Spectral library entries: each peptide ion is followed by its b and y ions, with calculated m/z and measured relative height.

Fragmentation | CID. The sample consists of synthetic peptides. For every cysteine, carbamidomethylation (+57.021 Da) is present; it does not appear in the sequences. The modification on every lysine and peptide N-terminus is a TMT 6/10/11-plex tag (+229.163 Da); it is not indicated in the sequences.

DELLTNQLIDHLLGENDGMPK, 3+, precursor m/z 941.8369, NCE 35
331.199 10 y(4)++
345.197 60 b(1)
376.276 160 y(1)
473.328 749 y(2)
474.240 220 b(2)
538.766 20 y(8)++
587.324 150 b(3)
604.369 70 y(3)
651.850 30 y(10)++
661.390 629 y(4)
700.408 180 b(4)
720.379 180 y(11)++
761.409 909 b(11)++
776.417 140 y(5)
777.893 110 y(12)++
801.456 150 b(5)
817.951 999 b(12)++
834.435 80 y(13)++
874.493 889 b(13)++
890.460 320 y(6)
903.004 350 b(14)++
915.498 120 b(6)
955.006 10 y(15)++
967.525 190 b(15)++
1012.028 20 y(16)++
1019.503 130 y(7)
1024.547 150 b(16)++
1043.557 140 b(7)
1062.552 20 y(17)++
1076.524 629 y(8)
1082.060 729 b(17)++
1110.571 220 b(18)++
1119.094 40 y(18)++
1156.641 140 b(8)
1176.091 549 b(19)++
1189.608 440 y(9)
1224.618 20 b(20)++
1240.157 30 y(20)++
1269.725 190 b(9)
1302.693 100 y(10)
1384.752 290 b(10)
1439.751 20 y(11)
1521.811 20 b(11)
1554.778 50 y(12)
1634.895 10 b(12)
1667.862 10 y(13)

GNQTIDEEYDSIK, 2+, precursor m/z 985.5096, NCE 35
287.192 10 b(1)
376.276 320 y(1)
401.235 60 b(2)
489.360 70 y(2)
529.293 130 b(3)
576.392 999 y(3)
630.341 200 b(4)
691.419 100 y(4)
743.425 180 b(5)
842.417 20 y(12)++
854.482 220 y(5)
858.452 989 b(6)
987.494 50 b(7)
1112.567 619 y(7)
1116.537 240 b(8)
1227.594 250 y(8)
1279.600 80 b(9)
1340.678 110 y(9)
1394.627 819 b(10)
1441.726 90 y(10)
1481.659 80 b(11)
1569.785 10 y(11)
1594.743 90 b(12)
1683.828 20 y(12)

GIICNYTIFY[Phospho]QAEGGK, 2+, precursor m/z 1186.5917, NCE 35
376.276 200 y(1)
400.276 420 b(2)
433.297 130 y(2)
490.319 739 y(3)
513.360 480 b(3)
604.781 20 y(8)++
619.361 310 y(4)
673.390 260 b(4)
690.398 470 y(5)
787.433 500 b(5)
818.457 240 y(6)
930.415 20 y(13)++
950.497 689 b(6)
986.958 50 y(14)++
1043.500 80 y(15)++
1051.544 819 b(7)
1061.487 450 y(7)
1164.628 999 b(8)
1208.555 839 y(8)
1311.697 509 b(9)
1321.639 450 y(9)
1422.687 669 y(10)
1554.727 170 b(10)
1585.750 240 y(11)
1682.785 220 b(11)
1699.793 160 y(12)
1753.822 130 b(12)
1859.824 140 y(13)
1882.865 310 b(13)
1939.886 70 b(14)
1972.908 170 y(14)
1996.908 90 b(15)

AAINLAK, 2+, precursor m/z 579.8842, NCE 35
301.207 509 b(1)
337.724 20 y(4)++
372.244 729 b(2)
376.276 719 y(1)
394.266 10 y(5)++
429.784 10 y(6)++
447.313 629 y(2)
485.328 669 b(3)
560.397 390 y(3)
599.371 470 b(4)
674.440 999 y(4)
712.456 609 b(5)
783.493 440 b(6)
787.524 619 y(5)
858.561 679 y(6)

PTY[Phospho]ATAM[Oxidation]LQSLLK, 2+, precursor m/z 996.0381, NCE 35
327.223 20 b(1)
376.276 999 y(1)
428.271 60 b(2)
489.360 529 y(2)
539.331 20 y(7)++
574.849 30 y(8)++
602.444 290 y(3)
625.373 30 y(9)++
660.892 50 y(10)++
671.300 230 b(3)
689.476 689 y(4)
742.337 340 b(4)
782.406 100 y(11)++
817.534 420 y(5)
832.930 60 y(12)++
843.385 260 b(5)
914.422 549 b(6)
930.619 649 y(6)
1061.458 320 b(7)
1077.654 320 y(7)
1148.691 290 y(8)
1174.542 240 b(8)
1249.739 240 y(9)
1302.600 370 b(9)
1320.776 220 y(10)
1389.632 30 b(10)
1502.716 100 b(11)
1563.806 50 y(11)
1615.800 509 b(12)
1664.853 70 y(12)

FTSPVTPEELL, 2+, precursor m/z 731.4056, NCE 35
245.186 32 y(2)
374.229 16 y(3)
377.239 16 b(1)
478.286 32 b(2)
503.271 16 y(4)
565.318 127 b(3)
600.324 999 y(5)
701.372 365 y(6)
761.440 397 b(5)
862.487 857 b(6)
897.493 95 y(8)
984.525 16 y(9)
1088.583 48 b(8)
1217.625 143 b(9)

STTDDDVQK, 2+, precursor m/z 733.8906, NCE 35
317.202 100 b(1)
359.718 50 y(4)++
376.276 250 y(1)
417.232 20 y(5)++
418.250 50 b(2)
504.334 160 y(2)
519.298 60 b(3)
525.269 10 y(7)++
575.793 30 y(8)++
603.403 989 y(3)
634.325 719 b(4)
718.430 729 y(4)
749.352 509 b(5)
833.457 579 y(5)
864.378 999 b(6)
948.484 90 y(6)
963.447 180 b(7)
1049.531 90 y(7)
1091.505 150 b(8)
1150.579 80 y(8)

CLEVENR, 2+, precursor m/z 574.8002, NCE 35
175.119 60 y(1)
289.162 659 y(2)
323.661 20 y(5)++
390.201 150 b(1)
418.204 30 y(3)
503.285 130 b(2)
517.273 320 y(4)
632.328 589 b(3)
646.315 70 y(5)
731.396 350 b(4)
759.400 150 y(6)
860.439 999 b(5)
974.481 180 b(6)

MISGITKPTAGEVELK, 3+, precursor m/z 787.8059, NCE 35
361.211 344 b(1)
376.276 279 y(1)
489.360 16 y(2)
561.327 49 b(3)
586.840 213 y(9)++
618.402 508 y(3)
643.899 98 b(8)++
694.423 262 b(9)++
717.471 442 y(4)
729.941 16 b(10)++
731.432 279 b(5)
758.452 82 b(11)++
765.469 180 y(10)++
815.993 328 y(11)++
832.480 180 b(6)
846.513 82 y(5)
872.535 442 y(12)++
901.045 197 y(13)++
903.535 459 y(6)
937.029 508 b(14)++
944.561 622 y(14)++
974.572 213 y(7)
993.571 246 b(15)++
1001.103 459 y(15)++
1075.620 98 y(8)
1172.672 999 y(9)
1189.738 131 b(7)
1644.939 33 b(12)

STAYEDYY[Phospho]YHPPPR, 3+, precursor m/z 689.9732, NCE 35
233.642 10 y(4)++
272.172 40 y(2)
302.172 40 y(5)++
369.224 100 y(3)
383.703 30 y(6)++
418.250 20 b(2)
466.277 999 y(4)
489.287 70 b(3)
505.218 50 y(7)++
586.750 180 y(8)++
603.336 130 y(5)
644.263 80 y(9)++
652.350 130 b(4)
708.785 30 y(10)++
766.399 90 y(6)
781.393 120 b(5)
801.821 689 b(10)++
825.835 10 y(12)++
850.348 80 b(11)++
876.359 20 y(13)++
896.420 280 b(6)
898.874 40 b(12)++
947.400 30 b(13)++
1009.429 60 y(7)
1059.483 90 b(7)
1172.492 10 y(8)
1302.513 90 b(8)
1465.576 150 b(9)

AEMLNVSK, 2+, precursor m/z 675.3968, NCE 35
301.207 240 b(1)
376.276 350 y(1)
430.250 839 b(2)
463.308 999 y(2)
561.290 959 b(3)
562.376 709 y(3)
788.417 659 b(5)
789.503 969 y(5)
887.486 579 b(6)
920.544 609 y(6)
974.518 230 b(7)
1049.586 340 y(7)

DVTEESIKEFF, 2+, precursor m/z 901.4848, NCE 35
345.197 250 b(1)
444.266 140 b(2)
545.313 110 b(3)
674.356 220 b(4)
680.890 370 b(8)++
745.411 769 b(9)++
799.455 260 y(4)
803.398 260 b(5)
818.945 999 b(10)++
890.430 80 b(6)
912.539 70 y(5)
999.571 270 y(6)
1003.515 100 b(7)
1128.614 210 y(7)
1257.656 110 y(8)
1358.704 220 y(9)
1360.772 50 b(8)
1457.773 120 y(10)

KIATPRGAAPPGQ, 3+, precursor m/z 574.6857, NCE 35
204.098 10 y(2)
294.218 20 b(1)++
301.151 60 y(3)
350.760 40 b(2)++
386.278 60 b(3)++
398.203 290 y(4)
436.802 90 b(4)++
469.241 30 y(5)
563.379 80 b(6)++
591.890 10 b(7)++
627.408 80 b(8)++
662.927 999 b(9)++
711.453 190 b(10)++
759.980 10 b(11)++
788.490 569 b(12)++
850.453 40 y(9)
872.597 20 b(4)
951.501 20 y(10)
1022.538 20 y(11)
1135.622 10 y(12)